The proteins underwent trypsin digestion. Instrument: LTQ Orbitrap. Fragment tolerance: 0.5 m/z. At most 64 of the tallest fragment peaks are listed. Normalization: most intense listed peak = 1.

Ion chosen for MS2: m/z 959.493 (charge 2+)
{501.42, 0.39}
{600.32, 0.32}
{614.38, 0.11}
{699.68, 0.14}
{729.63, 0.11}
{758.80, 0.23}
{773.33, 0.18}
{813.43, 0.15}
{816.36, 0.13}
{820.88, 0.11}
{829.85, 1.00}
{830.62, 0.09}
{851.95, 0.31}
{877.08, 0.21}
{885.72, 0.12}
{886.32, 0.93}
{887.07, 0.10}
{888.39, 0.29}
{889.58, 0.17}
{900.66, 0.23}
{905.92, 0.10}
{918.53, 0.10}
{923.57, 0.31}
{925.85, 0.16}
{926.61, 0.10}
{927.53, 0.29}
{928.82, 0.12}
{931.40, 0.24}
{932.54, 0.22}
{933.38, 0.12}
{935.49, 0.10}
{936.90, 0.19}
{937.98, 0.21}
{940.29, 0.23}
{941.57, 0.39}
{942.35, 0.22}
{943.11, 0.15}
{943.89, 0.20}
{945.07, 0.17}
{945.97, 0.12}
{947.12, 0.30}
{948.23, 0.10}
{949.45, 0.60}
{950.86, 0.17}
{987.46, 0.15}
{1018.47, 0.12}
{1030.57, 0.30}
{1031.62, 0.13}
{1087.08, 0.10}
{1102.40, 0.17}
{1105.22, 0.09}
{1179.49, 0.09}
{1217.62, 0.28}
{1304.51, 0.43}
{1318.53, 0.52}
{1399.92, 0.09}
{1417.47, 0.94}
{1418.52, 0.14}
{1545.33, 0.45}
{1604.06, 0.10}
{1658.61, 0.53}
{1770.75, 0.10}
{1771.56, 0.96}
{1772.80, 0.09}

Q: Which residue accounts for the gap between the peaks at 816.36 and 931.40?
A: The distance between the peaks is 115.04, which fits the residue mass of aspartate (D), 115.03.

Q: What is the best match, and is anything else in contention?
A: (cam)-SAVGELSDDSSNVVQLIK
Estimated confidence: 0.85
Other contenders: another sequence or form 0.15

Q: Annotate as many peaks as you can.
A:
* 501.42 = y4
* 600.32 = y5
* 813.43 = y7
* 900.66 = y8
* 987.46 = y9
* 1102.40 = y10
* 1217.62 = y11
* 1304.51 = y12
* 851.95 = y16^2
* 614.38 = b6
* 816.36 = b8
* 931.40 = b9
* 1018.47 = b10
* 1105.22 = b11
* 1318.53 = b13
* 1658.61 = b16
* 1771.56 = b17
* 1417.47 = b14 or y13

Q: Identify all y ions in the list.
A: y4, y5, y7, y8, y9, y10, y11, y12 and y16.

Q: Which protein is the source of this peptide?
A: Integrin beta-2 (Itgb2, P11835), residues 341 to 358.

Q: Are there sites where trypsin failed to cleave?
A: None were missed.